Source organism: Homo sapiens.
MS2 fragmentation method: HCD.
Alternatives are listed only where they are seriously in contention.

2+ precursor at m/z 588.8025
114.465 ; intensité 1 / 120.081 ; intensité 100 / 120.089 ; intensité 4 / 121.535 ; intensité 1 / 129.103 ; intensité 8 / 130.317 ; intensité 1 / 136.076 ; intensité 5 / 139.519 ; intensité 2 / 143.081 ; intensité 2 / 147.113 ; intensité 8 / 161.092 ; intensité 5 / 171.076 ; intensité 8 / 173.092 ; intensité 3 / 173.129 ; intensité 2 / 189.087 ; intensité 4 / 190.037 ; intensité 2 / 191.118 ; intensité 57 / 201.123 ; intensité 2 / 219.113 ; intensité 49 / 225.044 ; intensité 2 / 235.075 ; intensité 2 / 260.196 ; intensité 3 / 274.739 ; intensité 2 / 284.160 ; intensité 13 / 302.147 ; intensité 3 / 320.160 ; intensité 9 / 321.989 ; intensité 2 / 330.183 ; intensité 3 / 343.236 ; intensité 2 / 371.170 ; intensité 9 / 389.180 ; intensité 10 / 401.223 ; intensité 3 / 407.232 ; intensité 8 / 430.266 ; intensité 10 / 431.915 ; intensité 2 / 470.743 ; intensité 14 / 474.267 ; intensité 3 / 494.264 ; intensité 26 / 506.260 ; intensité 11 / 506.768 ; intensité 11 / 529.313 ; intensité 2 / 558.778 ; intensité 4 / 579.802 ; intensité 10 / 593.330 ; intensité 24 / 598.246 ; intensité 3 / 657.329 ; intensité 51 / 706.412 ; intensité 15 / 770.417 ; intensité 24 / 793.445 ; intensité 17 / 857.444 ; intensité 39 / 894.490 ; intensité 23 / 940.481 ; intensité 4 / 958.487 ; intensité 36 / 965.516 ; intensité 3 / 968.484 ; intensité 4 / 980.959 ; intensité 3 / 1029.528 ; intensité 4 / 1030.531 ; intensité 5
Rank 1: FATSLYSM(+15.99)IK
Probability: 99%
Other candidates: none
Chemical formula: C54H85N11O16S
Intensity explained: 87%
Bond coverage: 9 of 9
Precursor neutral mass: 1175.590 Da
Order not fixed by the main ion series: none
Annotated peaks: y1+ 147.113; y2+ 260.196; y3+ 407.232; y4+ 494.264; y5+ 657.329; y6+ 770.417; y7+ 857.444; y8+ 958.487; y9+ 1029.528; b2+ 219.113; b3+ 320.160; y1-H2O+ 129.103; y3-CH4SO+ 343.236; y4-CH4SO+ 430.266; y5-CH4SO+ 593.330; y6-CH4SO+ 706.412; y7-CH4SO+ 793.445; y8-CH4SO+ 894.490; y8-H2O+ 940.481; y8-H2O++ 470.743; y9-H2O++ 506.260; b3-H2O+ 302.147; b4-H2O+ 389.180; a2+ 191.118; p-H2O++ 579.802; int TS-CO 161.092; int TS-H2O 171.076; int AT 173.092; int SL-CO 173.129; int TS 189.087; int SL 201.123; int SM(+15.99) 235.075; Imm-F 120.081; Imm-Y 136.076